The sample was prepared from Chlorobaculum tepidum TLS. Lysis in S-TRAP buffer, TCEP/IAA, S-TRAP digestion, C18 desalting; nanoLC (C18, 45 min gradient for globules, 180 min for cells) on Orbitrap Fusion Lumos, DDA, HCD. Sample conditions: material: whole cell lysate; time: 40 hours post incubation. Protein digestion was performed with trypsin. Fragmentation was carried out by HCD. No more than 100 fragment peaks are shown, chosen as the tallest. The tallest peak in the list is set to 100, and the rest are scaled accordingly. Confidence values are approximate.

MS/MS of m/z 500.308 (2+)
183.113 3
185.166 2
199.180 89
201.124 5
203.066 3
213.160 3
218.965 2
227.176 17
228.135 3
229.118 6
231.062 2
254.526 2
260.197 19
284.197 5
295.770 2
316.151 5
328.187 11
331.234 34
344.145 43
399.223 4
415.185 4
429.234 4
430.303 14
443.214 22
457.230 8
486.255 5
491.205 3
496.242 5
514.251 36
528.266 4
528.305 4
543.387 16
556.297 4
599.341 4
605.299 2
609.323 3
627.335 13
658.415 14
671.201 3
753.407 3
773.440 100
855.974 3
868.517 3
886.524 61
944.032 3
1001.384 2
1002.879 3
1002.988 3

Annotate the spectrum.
[(185.166, "int(LV-CO)"), (199.180, "a2"), (201.124, "int(LD-CO)"), (203.066, "int(DD-CO)"), (213.160, "int(LV)"), (227.176, "b2"), (229.118, "int(LD)"), (231.062, "int(DD)"), (260.197, "y2"), (284.197, "int(LVA)"), (328.187, "int(DLV)"), (331.234, "y3"), (344.145, "int(LDD)"), (399.223, "int(DLVA)"), (429.234, "a4"), (430.303, "y4"), (443.214, "int(DDLV)"), (457.230, "b4"), (543.387, "y5"), (658.415, "y6"), (773.440, "y7"), (868.517, "y8-H2O"), (886.524, "y8")]

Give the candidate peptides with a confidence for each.
1. ILDDLVALK	0.99